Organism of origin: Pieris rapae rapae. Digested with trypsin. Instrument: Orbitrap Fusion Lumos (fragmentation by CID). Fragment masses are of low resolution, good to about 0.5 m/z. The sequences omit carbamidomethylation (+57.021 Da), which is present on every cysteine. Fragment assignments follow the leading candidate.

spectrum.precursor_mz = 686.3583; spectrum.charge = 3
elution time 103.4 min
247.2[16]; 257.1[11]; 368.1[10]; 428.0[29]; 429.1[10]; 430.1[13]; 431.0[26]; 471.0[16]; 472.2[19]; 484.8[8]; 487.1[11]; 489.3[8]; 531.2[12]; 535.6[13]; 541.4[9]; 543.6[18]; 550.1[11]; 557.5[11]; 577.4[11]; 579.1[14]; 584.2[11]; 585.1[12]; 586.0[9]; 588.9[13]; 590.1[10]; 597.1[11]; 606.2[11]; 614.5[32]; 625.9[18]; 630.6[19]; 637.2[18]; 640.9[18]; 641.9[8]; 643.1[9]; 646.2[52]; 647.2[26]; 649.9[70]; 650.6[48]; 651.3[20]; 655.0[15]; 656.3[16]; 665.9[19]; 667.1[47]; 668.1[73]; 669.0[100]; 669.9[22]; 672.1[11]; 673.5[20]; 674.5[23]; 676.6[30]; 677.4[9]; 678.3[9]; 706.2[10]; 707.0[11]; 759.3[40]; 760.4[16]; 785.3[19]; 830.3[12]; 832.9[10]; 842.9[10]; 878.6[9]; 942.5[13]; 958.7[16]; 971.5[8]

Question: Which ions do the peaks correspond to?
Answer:
| m/z | ion |
|---|---|
| 531.2 | y4 |
| 646.2 | y5 |
| 759.3 | y6 |
| 830.3 | y7 |
| 543.6 | y9^2 |
| 585.1 | b5 |
| 785.3 | b7 |
| 971.5 | b8 |
| 614.5 | b10^2 |
| 649.9 | b11^2 |
| 706.2 | b12^2 |
| 647.2 | y5 M+1 |
| 760.4 | y6 M+1 |

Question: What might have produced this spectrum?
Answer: LTLQESLWQQALDDIQR
Est. probability: 99%

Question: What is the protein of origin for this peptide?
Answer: DUF4795 domain-containing protein (PIBRA_LOCUS3568, A0A9P0X8T8, Pieris brassicae), residues 500 to 516; number of other genes with the same peptide: 1.